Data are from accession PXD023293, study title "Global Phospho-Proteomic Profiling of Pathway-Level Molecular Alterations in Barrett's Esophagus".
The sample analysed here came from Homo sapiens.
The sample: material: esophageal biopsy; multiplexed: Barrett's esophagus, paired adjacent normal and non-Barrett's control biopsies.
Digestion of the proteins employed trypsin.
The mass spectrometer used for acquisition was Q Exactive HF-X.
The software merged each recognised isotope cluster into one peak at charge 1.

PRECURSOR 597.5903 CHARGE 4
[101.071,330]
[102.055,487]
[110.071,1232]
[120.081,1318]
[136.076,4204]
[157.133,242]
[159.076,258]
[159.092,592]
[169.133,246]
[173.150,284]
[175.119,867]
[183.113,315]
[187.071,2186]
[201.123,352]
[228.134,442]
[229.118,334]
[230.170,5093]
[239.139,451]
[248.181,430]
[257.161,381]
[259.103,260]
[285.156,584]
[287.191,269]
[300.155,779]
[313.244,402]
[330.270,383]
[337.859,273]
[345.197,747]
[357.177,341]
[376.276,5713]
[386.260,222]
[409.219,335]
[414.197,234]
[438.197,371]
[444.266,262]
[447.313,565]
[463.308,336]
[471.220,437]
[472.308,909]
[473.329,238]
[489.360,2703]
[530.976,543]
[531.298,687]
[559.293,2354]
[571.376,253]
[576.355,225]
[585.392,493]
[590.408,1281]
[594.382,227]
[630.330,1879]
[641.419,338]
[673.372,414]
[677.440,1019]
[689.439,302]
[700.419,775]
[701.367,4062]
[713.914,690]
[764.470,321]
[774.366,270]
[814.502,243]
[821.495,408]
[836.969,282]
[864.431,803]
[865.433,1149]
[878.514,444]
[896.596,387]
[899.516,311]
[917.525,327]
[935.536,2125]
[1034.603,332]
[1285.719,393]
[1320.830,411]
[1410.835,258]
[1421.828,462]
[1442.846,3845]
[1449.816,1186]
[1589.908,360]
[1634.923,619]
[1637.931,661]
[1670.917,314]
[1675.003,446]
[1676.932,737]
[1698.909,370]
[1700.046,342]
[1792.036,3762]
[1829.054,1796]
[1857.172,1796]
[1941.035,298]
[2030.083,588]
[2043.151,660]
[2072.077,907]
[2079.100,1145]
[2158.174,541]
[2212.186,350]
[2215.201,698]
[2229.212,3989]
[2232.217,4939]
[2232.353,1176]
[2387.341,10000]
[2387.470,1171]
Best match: (+229.16)-DVDAAYLNK(+229.16)VELEAK(+229.16) plus a sodium ion in place of a proton (+21.982 Da), site not determined 90%
Protein match: Keratin, type II cytoskeletal 4 (KRT4, P19013)
Location: 247-261
Identified fragments: {"376.276": "y1", "447.313": "y2", "576.355": "y3", "689.439": "y4", "1410.835": "y8", "1829.054": "y12", "2043.151": "y14", "345.197": "b1", "444.266": "b2", "559.293": "b3", "630.330": "b4", "701.367": "b5", "864.431": "b6", "1698.909": "b11", "1941.035": "b13", "531.298": "a3", "673.372": "a5", "1670.917": "a11", "2387.341": "precursor", "357.177": "int VDAA", "571.376": "int NK(+229.16)V", "585.392": "int LNK(+229.16)", "102.055": "Imm-E", "136.076": "Imm-Y", "230.170": "tag ion"}